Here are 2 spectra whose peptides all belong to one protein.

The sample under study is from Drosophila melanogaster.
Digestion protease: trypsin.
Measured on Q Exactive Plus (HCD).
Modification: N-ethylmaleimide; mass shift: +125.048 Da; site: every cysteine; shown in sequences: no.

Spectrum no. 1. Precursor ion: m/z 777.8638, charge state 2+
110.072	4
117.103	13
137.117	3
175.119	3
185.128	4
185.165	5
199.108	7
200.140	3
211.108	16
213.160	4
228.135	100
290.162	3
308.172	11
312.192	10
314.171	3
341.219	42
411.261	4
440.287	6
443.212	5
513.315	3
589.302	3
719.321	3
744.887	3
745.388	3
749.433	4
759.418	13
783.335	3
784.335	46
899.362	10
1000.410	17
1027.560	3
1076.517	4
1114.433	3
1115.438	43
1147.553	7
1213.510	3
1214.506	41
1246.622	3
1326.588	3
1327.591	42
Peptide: VQIVDTDPEDEER(+10)
Probability: 0.99
Peaks accounted for: 185.13 [y1] | 314.17 [y2] | 443.21 [y3] | 784.34 [y6] | 899.36 [y7] | 1000.41 [y8] | 1115.44 [y9] | 1214.51 [y10] | 1327.59 [y11] | 228.14 [b2] | 341.22 [b3] | 440.29 [b4] | 719.32 [y12-18^2+] | 211.11 [b2-17] | 200.14 [a2] | 185.17 [int(IV-28)] | 213.16 [int(IV)]

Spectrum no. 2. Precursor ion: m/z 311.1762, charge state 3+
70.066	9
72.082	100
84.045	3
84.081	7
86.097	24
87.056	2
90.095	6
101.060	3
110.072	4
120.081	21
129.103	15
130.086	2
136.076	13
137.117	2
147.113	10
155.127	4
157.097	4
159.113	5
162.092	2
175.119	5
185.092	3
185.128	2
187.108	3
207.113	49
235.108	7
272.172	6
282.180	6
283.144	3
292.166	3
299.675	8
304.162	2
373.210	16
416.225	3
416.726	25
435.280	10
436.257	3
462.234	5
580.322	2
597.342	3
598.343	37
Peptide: VSFYNR(+10)K(+8)
Probability: 0.99
Peaks accounted for: 155.13 [y1] | 435.28 [y3] | 598.34 [y4] | 299.68 [y4^2+] | 373.21 [y5^2+] | 416.73 [y6^2+] | 187.11 [b2] | 137.12 [y1-18] | 159.11 [a2] | 207.11 [int(SF-28)] | 235.11 [int(SF)] | 72.08 [immonium V] | 87.06 [immonium N] | 120.08 [immonium F] | 136.08 [immonium Y]

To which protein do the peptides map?
RE73736p (spoon, Q7KVW1).

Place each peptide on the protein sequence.
VSFYNRK (190-196), VQIVDTDPEDEER (484-496).

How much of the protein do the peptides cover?
20 of 607 residues covered (3%).